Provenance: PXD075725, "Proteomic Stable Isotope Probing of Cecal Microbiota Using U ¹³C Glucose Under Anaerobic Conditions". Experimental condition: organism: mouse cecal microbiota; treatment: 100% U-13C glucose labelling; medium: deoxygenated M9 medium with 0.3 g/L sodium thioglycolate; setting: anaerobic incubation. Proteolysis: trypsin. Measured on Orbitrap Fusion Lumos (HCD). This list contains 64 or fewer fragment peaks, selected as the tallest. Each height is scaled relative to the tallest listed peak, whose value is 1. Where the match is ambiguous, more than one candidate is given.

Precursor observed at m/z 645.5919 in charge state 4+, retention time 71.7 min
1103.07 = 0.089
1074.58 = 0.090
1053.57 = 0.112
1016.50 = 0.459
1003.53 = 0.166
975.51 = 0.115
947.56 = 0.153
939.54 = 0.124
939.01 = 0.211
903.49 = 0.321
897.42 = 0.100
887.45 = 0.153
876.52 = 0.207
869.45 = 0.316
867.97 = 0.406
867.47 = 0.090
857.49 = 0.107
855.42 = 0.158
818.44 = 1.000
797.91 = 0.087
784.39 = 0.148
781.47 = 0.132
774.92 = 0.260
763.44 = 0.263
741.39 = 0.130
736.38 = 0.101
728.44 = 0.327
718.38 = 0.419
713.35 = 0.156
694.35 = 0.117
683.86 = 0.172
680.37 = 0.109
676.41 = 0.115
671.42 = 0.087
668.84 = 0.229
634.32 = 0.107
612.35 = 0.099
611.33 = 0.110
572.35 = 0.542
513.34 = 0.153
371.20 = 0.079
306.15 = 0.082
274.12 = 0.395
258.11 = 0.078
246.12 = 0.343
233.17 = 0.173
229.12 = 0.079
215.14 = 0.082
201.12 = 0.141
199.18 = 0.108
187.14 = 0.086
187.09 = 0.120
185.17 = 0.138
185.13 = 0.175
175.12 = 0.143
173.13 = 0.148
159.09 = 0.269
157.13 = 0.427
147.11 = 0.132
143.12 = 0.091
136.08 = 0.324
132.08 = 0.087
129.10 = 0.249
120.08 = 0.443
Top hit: EHGIIKTDPFEVLDQEGVGQLVR
Reliability: strong, 90%
Molecular formula: C114H183N31O37; Calculated mass: 2578.3391 Da; Share of listed intensity explained: 16%; Backbone bonds with an ion: 8 of 22; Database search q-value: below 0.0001; Measured neutral mass: 2578.338 Da
Explained peaks: 120.08 = immonium F, 175.12 = y(1), 572.35 = y(5), 634.32 = b(11)^2+, 671.42 = y(6), 683.86 = b(12)^2+, 728.44 = y(7), 797.91 = b(14)^2+, 857.49 = y(8)